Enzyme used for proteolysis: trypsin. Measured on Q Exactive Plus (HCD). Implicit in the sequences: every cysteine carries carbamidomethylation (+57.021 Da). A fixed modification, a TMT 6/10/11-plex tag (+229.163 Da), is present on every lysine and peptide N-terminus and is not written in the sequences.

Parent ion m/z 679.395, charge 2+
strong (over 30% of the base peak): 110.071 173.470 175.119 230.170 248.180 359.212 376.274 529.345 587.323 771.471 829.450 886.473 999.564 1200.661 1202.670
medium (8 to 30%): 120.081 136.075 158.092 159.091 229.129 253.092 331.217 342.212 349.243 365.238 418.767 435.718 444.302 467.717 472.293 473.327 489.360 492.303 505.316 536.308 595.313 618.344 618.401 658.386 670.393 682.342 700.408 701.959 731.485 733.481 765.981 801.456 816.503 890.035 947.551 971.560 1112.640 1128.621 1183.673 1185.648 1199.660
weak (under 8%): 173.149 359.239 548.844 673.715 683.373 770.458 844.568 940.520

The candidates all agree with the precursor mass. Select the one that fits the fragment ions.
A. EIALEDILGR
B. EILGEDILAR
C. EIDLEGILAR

Result: C, EIDLEGILAR.

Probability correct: 0.99
Explained peaks: b6 = 886.473; y7 = 771.471; b3 = 587.323; whole tag = 230.170; y1 = 175.119; y5 = 529.345; b1 = 359.212; b5 = 829.450; b8 = 1112.640; b4 = 700.408; prec-H2O++ = 670.393; b9 = 1183.673; y2-NH3 = 229.129; y3-NH3 = 342.212; a1 = 331.217; b2 = 472.293; y6 = 658.386; a5 = 801.456; y1-NH3 = 158.092; a2 = 444.302; y3 = 359.239